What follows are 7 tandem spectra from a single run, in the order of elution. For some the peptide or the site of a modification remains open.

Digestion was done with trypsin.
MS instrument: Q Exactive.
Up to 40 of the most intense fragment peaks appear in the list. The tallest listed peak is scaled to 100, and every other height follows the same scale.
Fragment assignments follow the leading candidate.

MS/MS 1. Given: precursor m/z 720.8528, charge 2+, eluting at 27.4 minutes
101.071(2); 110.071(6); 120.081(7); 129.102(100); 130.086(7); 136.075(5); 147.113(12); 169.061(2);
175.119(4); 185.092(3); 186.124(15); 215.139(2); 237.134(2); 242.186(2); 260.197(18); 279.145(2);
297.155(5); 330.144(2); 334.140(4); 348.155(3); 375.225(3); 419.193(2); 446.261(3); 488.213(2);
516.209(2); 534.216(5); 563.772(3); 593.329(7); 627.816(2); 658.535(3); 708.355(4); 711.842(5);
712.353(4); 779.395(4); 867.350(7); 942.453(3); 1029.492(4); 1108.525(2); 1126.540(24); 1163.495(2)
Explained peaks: none
First choice: unassigned
Precursor neutral mass: 1439.691 Da

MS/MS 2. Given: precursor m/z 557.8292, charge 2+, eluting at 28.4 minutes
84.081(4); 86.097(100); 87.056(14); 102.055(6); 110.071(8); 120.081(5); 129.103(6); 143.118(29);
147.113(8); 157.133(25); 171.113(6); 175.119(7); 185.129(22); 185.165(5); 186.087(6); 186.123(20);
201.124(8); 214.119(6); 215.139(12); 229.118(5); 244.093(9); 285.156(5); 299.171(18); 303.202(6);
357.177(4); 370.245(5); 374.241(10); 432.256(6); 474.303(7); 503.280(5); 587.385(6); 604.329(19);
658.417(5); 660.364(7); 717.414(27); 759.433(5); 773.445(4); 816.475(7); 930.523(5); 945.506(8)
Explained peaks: none
First choice: unknown
Precursor neutral mass: 1113.644 Da

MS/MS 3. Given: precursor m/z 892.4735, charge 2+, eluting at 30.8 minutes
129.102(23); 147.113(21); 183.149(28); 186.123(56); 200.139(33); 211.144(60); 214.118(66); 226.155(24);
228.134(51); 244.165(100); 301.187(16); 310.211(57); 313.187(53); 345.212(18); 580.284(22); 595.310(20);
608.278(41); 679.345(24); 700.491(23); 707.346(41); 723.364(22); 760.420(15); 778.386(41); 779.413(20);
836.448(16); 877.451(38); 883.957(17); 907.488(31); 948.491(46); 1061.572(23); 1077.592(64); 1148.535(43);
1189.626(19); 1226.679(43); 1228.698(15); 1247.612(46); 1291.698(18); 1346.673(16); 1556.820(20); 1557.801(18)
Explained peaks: none
First choice: unassigned
Precursor neutral mass: 1782.932 Da

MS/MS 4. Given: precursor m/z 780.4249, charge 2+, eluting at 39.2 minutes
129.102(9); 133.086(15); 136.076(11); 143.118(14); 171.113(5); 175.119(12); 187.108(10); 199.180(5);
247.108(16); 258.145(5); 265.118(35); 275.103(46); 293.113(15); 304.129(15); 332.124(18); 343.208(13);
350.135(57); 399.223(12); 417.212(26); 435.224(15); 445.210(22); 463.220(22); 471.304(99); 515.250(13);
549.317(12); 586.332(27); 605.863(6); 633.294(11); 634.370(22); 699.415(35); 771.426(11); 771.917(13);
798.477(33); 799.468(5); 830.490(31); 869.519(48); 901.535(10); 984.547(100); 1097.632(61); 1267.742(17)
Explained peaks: none
First choice: unassigned
Precursor neutral mass: 1558.835 Da

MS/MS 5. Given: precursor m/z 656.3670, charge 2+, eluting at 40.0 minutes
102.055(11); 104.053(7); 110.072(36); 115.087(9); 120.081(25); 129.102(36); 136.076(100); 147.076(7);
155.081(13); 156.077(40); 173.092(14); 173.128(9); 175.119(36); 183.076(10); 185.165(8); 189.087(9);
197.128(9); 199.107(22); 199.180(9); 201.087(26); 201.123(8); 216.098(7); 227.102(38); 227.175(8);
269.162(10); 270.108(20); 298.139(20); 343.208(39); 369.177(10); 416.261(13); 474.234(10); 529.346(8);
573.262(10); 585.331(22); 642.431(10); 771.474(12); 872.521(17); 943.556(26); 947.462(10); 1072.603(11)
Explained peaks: imm. E (102.055), a2 (115.087), y1 (175.119), int(APE) (298.139), b4 (369.177), y4 (416.261), y5 (529.346), y11 2+ (585.331), y6 (642.431), y7 (771.474), y8 (872.521), y9 (943.556), y10 (1072.603)
First choice: AAPEATELLGAIR
Confidence: high
Theoretical neutral mass: 1310.7194 Da | Error: +0.0 ppm | Precursor neutral mass: 1310.719 Da | Order not fixed by the main ion series: G10-I12

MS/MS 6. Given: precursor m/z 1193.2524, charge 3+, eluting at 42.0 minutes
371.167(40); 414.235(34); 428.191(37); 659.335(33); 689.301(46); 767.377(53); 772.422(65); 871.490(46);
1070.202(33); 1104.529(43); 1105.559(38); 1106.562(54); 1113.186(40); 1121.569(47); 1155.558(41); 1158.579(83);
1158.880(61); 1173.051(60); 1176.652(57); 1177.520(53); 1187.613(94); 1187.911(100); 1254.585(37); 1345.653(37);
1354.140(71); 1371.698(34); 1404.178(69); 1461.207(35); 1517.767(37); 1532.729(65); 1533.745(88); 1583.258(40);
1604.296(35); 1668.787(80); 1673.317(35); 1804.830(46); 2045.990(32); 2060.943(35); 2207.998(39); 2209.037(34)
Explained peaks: y3 (371.167), b4 (414.235), y4 (428.191), b7 (659.335), y7 (689.301), y14 2+ (767.377), b8 (772.422), b9 (871.490), y21 2+ (1104.529), y33 3+ (1155.558), y22 2+ (1173.051), y11 (1177.520), y23 2+ (1254.585), y25 2+ (1354.140), b26-H2O 2+ (1371.698), b14 (1517.767), y14 (1533.745), b31 2+ (1604.296), y32 2+ (1668.787)
First choice: IKGDTGSLVAQYHFGQAGVDSLRPYVEGGFGHQS
Confidence: fairly high
Theoretical neutral mass: 3576.7386 Da | Error: -0.9 ppm | Precursor neutral mass: 3576.735 Da | Order not fixed by the main ion series: G3-D4, T5-S7, A10-Q11, G15-D20, S21-R23, P24-E27, G28-F30, H32-S34

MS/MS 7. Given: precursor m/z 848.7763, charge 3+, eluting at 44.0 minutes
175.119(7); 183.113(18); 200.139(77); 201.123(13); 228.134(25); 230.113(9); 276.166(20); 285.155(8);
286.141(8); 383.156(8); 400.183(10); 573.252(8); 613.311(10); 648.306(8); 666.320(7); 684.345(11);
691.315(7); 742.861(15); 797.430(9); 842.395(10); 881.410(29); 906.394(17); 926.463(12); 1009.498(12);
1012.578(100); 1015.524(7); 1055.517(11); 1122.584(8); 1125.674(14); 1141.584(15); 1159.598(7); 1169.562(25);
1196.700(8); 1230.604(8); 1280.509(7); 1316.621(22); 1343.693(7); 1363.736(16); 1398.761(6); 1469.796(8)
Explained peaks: a2 (200.139), b2 (228.134), b3 (285.155), int(IGD) (286.141), b4-NH3 (383.156), b4 (400.183), y9 (881.410), y10 (1009.498), y11 (1122.584), y13 (1363.736)
First choice: NIGDVGNLANNVLQLKPHNAGVDTA
Confidence: fairly high
Theoretical neutral mass: 2543.3092 Da | Error: -0.8 ppm | Precursor neutral mass: 2543.307 Da | Order not fixed by the main ion series: N1-I2, V5-V12, L13-Q14, P17-A25